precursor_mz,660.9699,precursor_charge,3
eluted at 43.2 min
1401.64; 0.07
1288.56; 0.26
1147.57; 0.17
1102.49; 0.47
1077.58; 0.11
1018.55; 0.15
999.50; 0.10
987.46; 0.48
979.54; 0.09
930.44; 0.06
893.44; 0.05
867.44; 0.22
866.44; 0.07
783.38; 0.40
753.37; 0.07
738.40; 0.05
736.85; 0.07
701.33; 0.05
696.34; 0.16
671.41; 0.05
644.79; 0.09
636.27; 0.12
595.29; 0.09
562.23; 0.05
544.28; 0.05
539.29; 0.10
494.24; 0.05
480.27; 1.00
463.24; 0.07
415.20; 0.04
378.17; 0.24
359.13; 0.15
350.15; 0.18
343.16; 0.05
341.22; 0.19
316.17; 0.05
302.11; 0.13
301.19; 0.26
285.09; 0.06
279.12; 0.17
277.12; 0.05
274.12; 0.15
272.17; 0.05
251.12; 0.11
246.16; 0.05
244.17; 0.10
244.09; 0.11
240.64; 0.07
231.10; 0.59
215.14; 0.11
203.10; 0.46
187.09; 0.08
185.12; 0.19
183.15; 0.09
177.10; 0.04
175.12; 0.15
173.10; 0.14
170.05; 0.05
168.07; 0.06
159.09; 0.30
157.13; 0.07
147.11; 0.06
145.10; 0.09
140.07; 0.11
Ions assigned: y1 +R at 175.12; y2 +A at 246.16; y4 +PH at 480.27; y4²⁺ at 240.64; y5 +D at 595.29; y6 +T at 696.34; y7 +S at 783.38; y8 +F at 930.44; y9 +G at 987.46; y9²⁺ at 494.24; y10 +D at 1102.49; y11 +W at 1288.56; y11²⁺ at 644.79; y12 +L at 1401.64; y12²⁺ at 701.33; y13²⁺ +A at 736.85; b2 +TE at 231.10; b3 +F at 378.17; y4-NH3 at 463.24; y11-NH3²⁺ at 636.27; b5-H2O at 562.23; a2 at 203.10; internal-FM-CO at 251.12; internal-WD-CO at 274.12; internal-EF at 277.12; internal-FM at 279.12; internal-WD at 302.11; internal-MAL at 316.17; internal-FMA at 350.15; internal-WDG at 359.13; internal-LWD at 415.20; imm(W) at 159.09
Peptide matches:
#1 TEFMALWDGFSTDPHAR 99%
Elemental formula: C89H125N23O27S
Calculated monoisotopic mass: 1979.8836 Da
Error: +2.2 ppm
Matched intensity: 67%
Bonds covered: 14 of 16
Stretches of unproven order: T1-E2, P14-H15

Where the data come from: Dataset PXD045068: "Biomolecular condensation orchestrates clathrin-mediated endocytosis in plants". Source organism: Arabidopsis thaliana. Sample details: strain: PSB-D; material: cell suspension culture. Proteins were proteolysed with trypsin. The measurements were made on Q Exactive.